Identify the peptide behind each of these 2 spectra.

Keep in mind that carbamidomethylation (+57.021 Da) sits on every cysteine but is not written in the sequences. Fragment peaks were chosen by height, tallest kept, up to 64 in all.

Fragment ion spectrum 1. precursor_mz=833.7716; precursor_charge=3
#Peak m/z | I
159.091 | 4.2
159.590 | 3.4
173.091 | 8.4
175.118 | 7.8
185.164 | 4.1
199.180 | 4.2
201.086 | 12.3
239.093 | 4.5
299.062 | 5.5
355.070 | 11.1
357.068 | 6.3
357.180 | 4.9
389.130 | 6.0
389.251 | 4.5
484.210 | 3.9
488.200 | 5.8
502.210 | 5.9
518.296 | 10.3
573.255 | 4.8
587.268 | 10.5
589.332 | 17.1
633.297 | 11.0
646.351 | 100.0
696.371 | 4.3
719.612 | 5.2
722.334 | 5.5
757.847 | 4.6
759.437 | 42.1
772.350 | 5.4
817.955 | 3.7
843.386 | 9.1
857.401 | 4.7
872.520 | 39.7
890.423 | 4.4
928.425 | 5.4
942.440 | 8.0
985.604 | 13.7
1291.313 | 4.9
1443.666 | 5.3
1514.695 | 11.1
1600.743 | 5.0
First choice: AEATDVANAVLDGTDAILLGAETLR
Match confidence: 99%
PTMs: none
Theoretical neutral mass: 2498.2864 Da
Precursor mass error: +2.6 ppm
Assigned peaks:
173.09  a2
175.12  y1
201.09  b2
389.13  internal DGTD
389.25  y3
488.20  b5
518.30  y4
587.27  b6
589.33  y5
646.35  y6
759.44  y7
772.35  b8
843.39  b9
872.52  y8
985.60  y9
1443.67  b15
1514.70  b16

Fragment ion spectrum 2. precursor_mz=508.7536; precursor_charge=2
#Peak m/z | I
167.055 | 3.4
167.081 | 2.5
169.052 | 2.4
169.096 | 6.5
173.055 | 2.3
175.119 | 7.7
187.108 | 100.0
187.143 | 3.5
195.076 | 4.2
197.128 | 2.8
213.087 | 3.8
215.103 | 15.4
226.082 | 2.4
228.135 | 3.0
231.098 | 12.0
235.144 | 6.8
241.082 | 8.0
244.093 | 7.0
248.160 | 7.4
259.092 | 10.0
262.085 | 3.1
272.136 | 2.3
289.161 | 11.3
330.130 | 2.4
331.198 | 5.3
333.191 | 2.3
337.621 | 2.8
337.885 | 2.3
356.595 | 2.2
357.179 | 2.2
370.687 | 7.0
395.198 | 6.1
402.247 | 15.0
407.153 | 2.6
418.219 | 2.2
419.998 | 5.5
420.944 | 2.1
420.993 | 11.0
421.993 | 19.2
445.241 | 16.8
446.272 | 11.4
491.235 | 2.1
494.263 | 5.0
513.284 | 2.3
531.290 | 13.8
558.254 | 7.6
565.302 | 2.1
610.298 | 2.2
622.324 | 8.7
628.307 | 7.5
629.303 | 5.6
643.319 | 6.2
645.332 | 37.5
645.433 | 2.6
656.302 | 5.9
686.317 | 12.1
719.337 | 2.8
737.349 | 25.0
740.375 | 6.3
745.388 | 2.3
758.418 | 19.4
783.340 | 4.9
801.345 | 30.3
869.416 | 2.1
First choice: EEINELNR
Match confidence: 98%
PTMs: none
Theoretical neutral mass: 1015.4934 Da
Precursor mass error: -0.8 ppm
Assigned peaks:
175.12  y1
231.10  a2
241.08  b2-H2O
259.09  b2
272.14  y2-NH3
289.16  y2
357.18  internal EIN
402.25  y3
513.28  y4-H2O
531.29  y4
628.31  y5-NH3
645.33  y5
758.42  y6

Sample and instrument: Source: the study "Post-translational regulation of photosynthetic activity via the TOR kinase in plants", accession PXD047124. Origin (species): Nicotiana benthamiana. Proteolytic enzyme: trypsin. Run on Q Exactive, fragmented with HCD.